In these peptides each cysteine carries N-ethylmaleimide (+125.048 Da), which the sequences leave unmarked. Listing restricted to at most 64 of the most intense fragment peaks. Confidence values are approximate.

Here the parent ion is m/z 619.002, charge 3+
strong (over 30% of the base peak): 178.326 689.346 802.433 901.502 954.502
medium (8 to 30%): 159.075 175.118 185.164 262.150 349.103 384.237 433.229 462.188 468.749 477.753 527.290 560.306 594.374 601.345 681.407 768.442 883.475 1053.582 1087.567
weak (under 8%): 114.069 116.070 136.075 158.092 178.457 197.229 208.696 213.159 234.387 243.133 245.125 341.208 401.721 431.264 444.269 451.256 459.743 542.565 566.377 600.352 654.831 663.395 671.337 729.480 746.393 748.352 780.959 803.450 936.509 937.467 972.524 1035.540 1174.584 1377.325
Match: QRVPLSSN(+0.98)AVIEENLGK, 0.99
Molecular formula: C79H135N23O28
Monoisotopic mass: 1853.9847 Da
Explained intensity: 68%
Bond coverage: 10 of 16
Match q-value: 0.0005
Observed mass: 1853.984 Da
Fragment matches:
y4 431.264
y5 560.306
y6 689.346
y7 802.433
y7^2 401.721
y8 901.502
y8^2 451.256
y9 972.524
y10 1087.567
y11 1174.584
b3 384.237
b5 594.374
b6 681.407
b6^2 341.208
b7 768.442
b8 883.475
b9 954.502
b9^2 477.753
b10 1053.582
b10^2 527.290
y6-18 671.337
b6-18 663.395
b8-18^2 433.229
b9-17 937.467
b9-18^2 468.749
a5 566.377
internal VI-28 185.164
internal VI 213.159
internal IE 243.133

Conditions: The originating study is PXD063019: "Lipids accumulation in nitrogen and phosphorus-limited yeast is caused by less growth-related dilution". The study's record names Yarrowia lipolytica and Rhodotorula toruloides. Sample conditions: strain: IFO0880; material: cells; method: label-free data-dependent acquisition, Orbitrap Fusion Lumos. Digestion was done with trypsin. Precursors were fragmented using HCD.